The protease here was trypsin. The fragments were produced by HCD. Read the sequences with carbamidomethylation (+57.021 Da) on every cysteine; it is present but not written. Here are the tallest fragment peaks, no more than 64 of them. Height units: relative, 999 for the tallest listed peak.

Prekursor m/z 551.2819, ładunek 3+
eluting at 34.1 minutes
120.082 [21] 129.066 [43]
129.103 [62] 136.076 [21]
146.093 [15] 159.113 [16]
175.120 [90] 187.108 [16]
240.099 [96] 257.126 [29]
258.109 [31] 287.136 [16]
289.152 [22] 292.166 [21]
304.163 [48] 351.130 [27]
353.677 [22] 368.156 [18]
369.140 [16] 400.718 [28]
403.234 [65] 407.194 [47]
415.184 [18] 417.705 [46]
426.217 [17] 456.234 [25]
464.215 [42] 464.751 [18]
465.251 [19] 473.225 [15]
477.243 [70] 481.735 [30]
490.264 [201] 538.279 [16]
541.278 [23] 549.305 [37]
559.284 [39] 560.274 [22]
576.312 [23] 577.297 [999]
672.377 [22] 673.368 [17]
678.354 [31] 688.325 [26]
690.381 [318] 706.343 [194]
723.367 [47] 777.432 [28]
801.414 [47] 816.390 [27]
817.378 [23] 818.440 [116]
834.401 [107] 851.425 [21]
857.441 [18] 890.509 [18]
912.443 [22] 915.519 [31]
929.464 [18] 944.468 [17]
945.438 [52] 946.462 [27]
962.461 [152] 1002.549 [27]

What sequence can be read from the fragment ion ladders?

In neutral form, the 3+ precursor at m/z 551.2819 has a mass of 1650.824 Da.

Starting from water plus a proton (19.018), the y series reads from the C-terminus:
y1 175.120: +156.102 = R
y2 304.163: +129.043 = E
y3 403.234: +99.071 = V
y4 490.264: +87.030 = S
y6 690.381: +200.117 = tentatively L/I + S, or T + V, order unknown
y7 818.440: +128.059 = Q
MH+ - last y ion: 833.39 = residues not identified by this step

The b ions, taken from the N-terminus, build up from a proton (1.007):
b2 292.166: +291.159 = tentatively K + Y, order unknown
b3 407.194: +115.028 = D
b4 464.215: +57.021 = G
b5 577.297: +113.082 = L/I
b6 706.343: +129.046 = tentatively E
b7 834.401: +128.058 = Q
b8 962.461: +128.060 = Q

Partial sequence: [gap 291.159]DGL[gap 129.046]QQ[gap 200.117]SVER. Mass does not tell L from I, so L stands for either.

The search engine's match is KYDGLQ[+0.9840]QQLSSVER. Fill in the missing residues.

The gap of 291.159 is KY, calculated 291.158.
The gap of 129.046 is Q[+0.9840], calculated 129.043.
The gap of 200.117 is LS, calculated 200.116.
The whole peptide comes to 1650.821 Da, against 1650.824 measured.

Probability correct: 99%
Fragment assignments: {"175.12": "y1 +R", "304.16": "y2 +E", "403.23": "y3 +V", "490.26": "y4 +S", "690.38": "y6 +LS", "818.44": "y7 +Q", "292.17": "b2 +KY", "407.19": "b3 +D", "464.22": "b4 +G", "577.30": "b5 +L", "289.15": "b5^2", "706.34": "b6 +Q[+0.9840]", "353.68": "b6^2", "834.40": "b7 +Q", "417.71": "b7^2", "962.46": "b8 +Q", "481.74": "b8^2", "538.28": "b9^2 +L", "287.14": "y2-17", "672.38": "y6-18", "801.41": "y7-17", "400.72": "y7-18^2", "929.46": "y8-17", "464.75": "y8-18^2", "560.27": "b5-17", "816.39": "b7-18", "817.38": "b7-17", "945.44": "b8-17", "473.23": "b8-17^2", "549.31": "a5", "159.11": "internal SV-28", "187.11": "internal SV", "257.13": "internal QQ", "258.11": "internal Q[+0.9840]Q", "415.18": "internal DGLQ[+0.9840]", "136.08": "imm Y", "465.25": "y8-18^2+i"}